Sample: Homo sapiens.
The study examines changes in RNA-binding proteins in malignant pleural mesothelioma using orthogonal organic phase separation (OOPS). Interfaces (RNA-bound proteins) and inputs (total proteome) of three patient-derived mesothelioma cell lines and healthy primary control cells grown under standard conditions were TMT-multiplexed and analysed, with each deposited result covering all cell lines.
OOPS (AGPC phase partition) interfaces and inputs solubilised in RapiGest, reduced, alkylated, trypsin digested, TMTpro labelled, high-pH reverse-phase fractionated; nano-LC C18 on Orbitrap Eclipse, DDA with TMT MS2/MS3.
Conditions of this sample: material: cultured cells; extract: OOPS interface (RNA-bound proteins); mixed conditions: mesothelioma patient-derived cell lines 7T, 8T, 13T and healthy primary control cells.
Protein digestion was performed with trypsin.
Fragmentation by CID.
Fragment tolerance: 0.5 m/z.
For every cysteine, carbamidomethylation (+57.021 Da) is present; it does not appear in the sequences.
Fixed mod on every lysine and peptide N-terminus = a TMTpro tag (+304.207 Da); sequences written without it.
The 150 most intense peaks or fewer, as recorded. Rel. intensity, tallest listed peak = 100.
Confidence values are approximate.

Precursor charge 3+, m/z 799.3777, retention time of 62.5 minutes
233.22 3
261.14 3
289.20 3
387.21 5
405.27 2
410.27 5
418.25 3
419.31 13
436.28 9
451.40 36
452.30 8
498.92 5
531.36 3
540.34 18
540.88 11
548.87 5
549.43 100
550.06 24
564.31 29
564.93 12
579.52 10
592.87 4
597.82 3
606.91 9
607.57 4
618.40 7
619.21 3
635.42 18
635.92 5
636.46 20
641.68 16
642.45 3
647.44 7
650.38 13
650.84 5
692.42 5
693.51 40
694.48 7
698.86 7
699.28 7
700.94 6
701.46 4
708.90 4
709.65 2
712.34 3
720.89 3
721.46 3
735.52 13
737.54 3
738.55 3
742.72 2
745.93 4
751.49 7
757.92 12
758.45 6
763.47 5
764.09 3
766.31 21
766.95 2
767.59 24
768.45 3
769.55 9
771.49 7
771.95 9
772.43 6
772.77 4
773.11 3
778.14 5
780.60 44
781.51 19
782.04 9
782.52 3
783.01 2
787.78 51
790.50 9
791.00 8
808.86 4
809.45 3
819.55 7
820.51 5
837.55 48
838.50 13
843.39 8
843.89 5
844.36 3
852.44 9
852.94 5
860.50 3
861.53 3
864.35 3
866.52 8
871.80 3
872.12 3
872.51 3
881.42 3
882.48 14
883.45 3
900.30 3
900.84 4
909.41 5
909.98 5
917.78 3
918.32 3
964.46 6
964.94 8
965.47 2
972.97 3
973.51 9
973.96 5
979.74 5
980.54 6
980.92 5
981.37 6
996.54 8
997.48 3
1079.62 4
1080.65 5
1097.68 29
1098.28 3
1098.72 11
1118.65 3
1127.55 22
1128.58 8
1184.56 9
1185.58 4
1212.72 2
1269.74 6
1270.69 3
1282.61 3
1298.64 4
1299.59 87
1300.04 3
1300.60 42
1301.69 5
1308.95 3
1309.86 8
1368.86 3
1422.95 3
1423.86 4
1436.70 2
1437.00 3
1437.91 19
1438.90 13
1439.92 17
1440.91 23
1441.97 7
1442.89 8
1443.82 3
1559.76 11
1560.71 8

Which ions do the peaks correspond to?
419.31 -> y6^2; 436.28 -> b1; 451.40 -> y1; 452.30 -> y1 isotope; 549.43 -> y8^2; 564.31 -> b9^2; 579.52 -> y2; 606.91 -> y9^2; 635.42 -> y10^2; 636.46 -> y3; 650.38 -> b11^2; 693.51 -> y4; 694.48 -> y4 isotope; 700.94 -> y11^2; 735.52 -> b6; 757.92 -> y12^2; 763.47 -> y5-17; 780.60 -> y5 or b13^2; 819.55 -> y6-18; 837.55 -> y6; 838.50 -> y6 isotope; 852.44 -> b15^2; 882.48 -> b7; 883.45 -> b7 isotope; 973.51 -> b18^2; 996.54 -> b8; 997.48 -> b8 isotope; 1079.62 -> y8-18; 1080.65 -> y8-17; 1097.68 -> y8; 1127.55 -> b9; 1128.58 -> b9 isotope; 1184.56 -> b10; 1185.58 -> b10 isotope; 1212.72 -> y9; 1269.74 -> y10; 1270.69 -> y10 isotope; 1299.59 -> b11; 1559.76 -> b13; 1560.71 -> b13 isotope

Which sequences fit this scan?
MGGGGAM(+15.99)NMGDPYGSGGQK (prob. 0.85); alternatively MGGGGAMNM(+15.99)GDPYGSGGQK (prob. 0.05); alternatively M(+15.99)GGGGAMNMGDPYGSGGQK (prob. 0.05)
These differ only in where the modification sits.

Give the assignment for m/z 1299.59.
The peak at m/z 1299.59 comes from b11, that is, the first 11 residues (MGGGGAMNMGD), charge 1+.

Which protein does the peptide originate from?
Splicing factor, proline- and glutamine-rich (SFPQ, P23246), residues 612 to 630.